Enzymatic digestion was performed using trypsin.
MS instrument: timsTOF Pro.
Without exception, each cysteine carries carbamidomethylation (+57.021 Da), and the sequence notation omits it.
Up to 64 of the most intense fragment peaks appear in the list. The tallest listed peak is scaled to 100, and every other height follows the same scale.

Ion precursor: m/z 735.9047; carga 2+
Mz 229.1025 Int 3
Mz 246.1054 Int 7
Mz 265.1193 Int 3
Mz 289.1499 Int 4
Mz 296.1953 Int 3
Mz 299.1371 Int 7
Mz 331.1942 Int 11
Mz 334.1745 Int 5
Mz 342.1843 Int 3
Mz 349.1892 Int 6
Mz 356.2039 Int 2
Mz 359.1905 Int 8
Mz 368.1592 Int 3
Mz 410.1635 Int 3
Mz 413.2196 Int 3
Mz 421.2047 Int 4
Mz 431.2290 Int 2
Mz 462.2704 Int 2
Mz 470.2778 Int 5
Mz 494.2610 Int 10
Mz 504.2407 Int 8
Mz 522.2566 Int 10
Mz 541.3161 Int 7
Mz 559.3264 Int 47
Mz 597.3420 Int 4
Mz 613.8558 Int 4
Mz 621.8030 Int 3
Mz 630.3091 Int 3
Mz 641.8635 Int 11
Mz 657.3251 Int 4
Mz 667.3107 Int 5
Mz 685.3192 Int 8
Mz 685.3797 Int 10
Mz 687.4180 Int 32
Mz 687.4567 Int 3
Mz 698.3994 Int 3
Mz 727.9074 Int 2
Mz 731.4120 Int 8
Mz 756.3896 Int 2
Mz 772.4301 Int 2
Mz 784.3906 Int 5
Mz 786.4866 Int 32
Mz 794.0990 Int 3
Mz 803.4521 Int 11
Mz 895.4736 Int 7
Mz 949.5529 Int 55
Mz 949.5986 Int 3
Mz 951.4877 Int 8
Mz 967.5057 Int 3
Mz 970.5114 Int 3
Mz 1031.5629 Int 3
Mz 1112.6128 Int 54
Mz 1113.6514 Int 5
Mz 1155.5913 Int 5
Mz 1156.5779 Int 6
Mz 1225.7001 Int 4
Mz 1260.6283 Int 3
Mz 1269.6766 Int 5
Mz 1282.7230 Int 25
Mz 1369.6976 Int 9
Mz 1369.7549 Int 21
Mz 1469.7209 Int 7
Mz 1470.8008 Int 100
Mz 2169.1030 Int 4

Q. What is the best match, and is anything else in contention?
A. TSGLYYVKPLMAK
Probability correct: 0.99

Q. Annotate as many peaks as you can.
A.
246.1054	b3
331.1942	a4
334.1745	internal GLY
342.1843	internal PLM
349.1892	y3
359.1905	b4
413.2196	internal PLMA
421.2047	internal SGLY
462.2704	y4
470.2778	internal KPLM
494.2610	a5
504.2407	b5-18
522.2566	b5
559.3264	y5
641.8635	y11(2+)
657.3251	a6
667.3107	b6-18
685.3192	b6
685.3797	y12(2+)
687.4180	y6
756.3896	a7
784.3906	b7
786.4866	y7
949.5529	y8
1112.6128	y9
1225.7001	y10
1282.7230	y11
1369.7549	y12
1470.8008	parent

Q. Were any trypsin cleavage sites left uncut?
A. Zero missed sites.